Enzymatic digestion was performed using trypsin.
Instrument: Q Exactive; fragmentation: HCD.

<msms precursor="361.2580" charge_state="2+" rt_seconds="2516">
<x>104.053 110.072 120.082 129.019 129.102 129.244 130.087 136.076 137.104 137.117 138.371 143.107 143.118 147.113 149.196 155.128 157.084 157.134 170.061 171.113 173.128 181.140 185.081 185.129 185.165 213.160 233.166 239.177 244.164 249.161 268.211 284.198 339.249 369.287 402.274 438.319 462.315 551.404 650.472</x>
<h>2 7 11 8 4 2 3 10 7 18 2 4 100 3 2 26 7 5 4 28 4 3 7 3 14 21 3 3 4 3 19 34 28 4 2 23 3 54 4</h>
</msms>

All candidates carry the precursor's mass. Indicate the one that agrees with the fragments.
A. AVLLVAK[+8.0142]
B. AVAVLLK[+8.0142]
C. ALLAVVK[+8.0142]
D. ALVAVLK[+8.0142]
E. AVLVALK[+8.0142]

Choose E, AVLVALK[+8.0142].

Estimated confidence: very high, 99%
Fragment ions: y1-H2O+ at 137.117, a2+ at 143.118, y1+ at 155.128, internal-AL-CO at 157.134, b2+ at 171.113, internal-AL at 185.129, internal-VL-CO at 185.165, internal-VL at 213.160, y2+ at 268.211, b3+ at 284.198, y3+ at 339.249, y4+ at 438.319, y5+ at 551.404, y6+ at 650.472